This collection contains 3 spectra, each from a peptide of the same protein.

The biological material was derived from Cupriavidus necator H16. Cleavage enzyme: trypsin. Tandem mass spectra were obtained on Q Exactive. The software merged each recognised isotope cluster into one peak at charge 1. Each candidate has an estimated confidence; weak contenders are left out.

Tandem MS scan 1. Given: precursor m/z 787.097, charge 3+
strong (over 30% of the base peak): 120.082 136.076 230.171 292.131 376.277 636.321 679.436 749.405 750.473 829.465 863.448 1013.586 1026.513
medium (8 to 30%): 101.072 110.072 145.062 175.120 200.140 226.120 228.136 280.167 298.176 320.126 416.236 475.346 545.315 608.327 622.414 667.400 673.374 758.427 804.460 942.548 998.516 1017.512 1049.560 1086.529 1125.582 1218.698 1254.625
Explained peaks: [(376.277, "y1"), (475.346, "y2"), (622.414, "y3"), (679.436, "y4"), (750.473, "y5"), (416.236, "b2"), (636.321, "b4"), (749.405, "b5"), (863.448, "b6"), (1026.513, "b7"), (1125.582, "b8"), (1254.625, "b9"), (608.327, "a4"), (998.516, "a7"), (200.140, "internal IN-CO"), (228.136, "internal IN"), (120.082, "F immonium"), (136.076, "Y immonium"), (230.171, "tag ion")]
Best hit: (+229.16)-ADGYINYVEGANIAGFVK(+229.16) [99%]

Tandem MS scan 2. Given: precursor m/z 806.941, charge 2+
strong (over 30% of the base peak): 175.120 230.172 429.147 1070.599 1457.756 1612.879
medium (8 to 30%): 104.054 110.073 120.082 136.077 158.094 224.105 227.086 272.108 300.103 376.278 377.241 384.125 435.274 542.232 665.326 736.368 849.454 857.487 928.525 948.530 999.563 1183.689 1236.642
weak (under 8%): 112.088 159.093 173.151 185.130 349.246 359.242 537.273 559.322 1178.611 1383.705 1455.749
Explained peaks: [(175.120, "y1"), (435.274, "y3"), (1236.642, "y10"), (377.241, "b1"), (537.273, "b2"), (665.326, "b3"), (736.368, "b4"), (849.454, "b5"), (948.530, "b6"), (1178.611, "b8"), (158.094, "y1-NH3"), (349.246, "a1"), (1612.879, "parent"), (112.088, "R-NH3 immonium"), (120.082, "F immonium"), (230.172, "tag ion")]
Best hit: (+229.16)-FC(+57.02)QALVTELFR [99%]

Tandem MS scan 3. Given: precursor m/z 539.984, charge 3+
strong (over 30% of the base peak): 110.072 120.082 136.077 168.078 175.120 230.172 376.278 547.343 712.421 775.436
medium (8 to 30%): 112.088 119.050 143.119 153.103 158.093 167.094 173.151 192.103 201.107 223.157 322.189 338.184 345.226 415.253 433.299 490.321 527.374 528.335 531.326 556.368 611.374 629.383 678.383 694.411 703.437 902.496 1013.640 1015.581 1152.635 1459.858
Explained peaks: [(376.278, "y1"), (433.299, "y2"), (490.321, "y3"), (547.343, "y4"), (678.383, "y5"), (775.436, "y6"), (415.253, "b2"), (528.335, "b3"), (629.383, "b4"), (611.374, "b4-H2O"), (712.421, "b5-H2O"), (230.172, "tag ion")]
Best hit: (+229.16)-NALTTLPMGGGK(+229.16) [99%]

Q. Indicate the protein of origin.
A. Glutamate dehydrogenase (gdhA2, Q0JZU7).

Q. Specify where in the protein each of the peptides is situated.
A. NALTTLPMGGGK (116-127), FCQALVTELFR (145-155), ADGYINYVEGANIAGFVK (419-436).

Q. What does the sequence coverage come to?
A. 41 of its 447 residues (9%).